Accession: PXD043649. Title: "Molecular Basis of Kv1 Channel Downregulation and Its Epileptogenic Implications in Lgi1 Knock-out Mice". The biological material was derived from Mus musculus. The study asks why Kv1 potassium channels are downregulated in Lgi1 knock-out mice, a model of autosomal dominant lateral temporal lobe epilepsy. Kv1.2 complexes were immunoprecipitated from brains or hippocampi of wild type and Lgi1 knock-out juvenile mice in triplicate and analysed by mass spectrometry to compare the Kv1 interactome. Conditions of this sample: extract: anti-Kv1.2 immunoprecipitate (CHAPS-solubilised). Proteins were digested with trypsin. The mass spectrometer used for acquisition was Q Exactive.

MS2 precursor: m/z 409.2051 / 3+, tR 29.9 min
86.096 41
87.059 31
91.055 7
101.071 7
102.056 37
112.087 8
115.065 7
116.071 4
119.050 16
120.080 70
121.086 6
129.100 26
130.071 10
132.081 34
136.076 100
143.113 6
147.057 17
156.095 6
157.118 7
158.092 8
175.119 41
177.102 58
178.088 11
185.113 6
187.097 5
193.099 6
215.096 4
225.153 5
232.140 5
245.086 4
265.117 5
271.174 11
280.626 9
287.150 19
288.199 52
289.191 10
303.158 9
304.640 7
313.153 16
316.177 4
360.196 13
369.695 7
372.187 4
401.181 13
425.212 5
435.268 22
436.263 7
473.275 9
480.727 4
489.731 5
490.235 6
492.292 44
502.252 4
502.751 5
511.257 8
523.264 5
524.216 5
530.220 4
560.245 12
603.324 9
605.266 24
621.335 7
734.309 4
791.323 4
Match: (+57.02)-FREDEGFLR
Confidence: 40%
Other contenders: FRE(+57.02)DEGFLR [35%]; FRED(+57.02)EGFLR [15%]
Protein: Potassium voltage-gated channel subfamily A member 3 (Kcna3, P16390)
Organism: Mus musculus
Fragment ions (first sequence):
120.080	imm(F)
177.102	a1
288.199	y2
492.292	y4
175.119	y1
86.096	imm(L/I)
102.056	imm(E)
605.266	b4
435.268	y3
271.174	y2-NH3
603.324	y5-H2O
158.092	y1-NH3
112.087	imm(R-NH3)
511.257	y8++
621.335	y5
490.235	b3
502.751	y8-NH3++
734.309	b5
791.323	b6
502.252	y8-H2O++
530.220	internal-REDE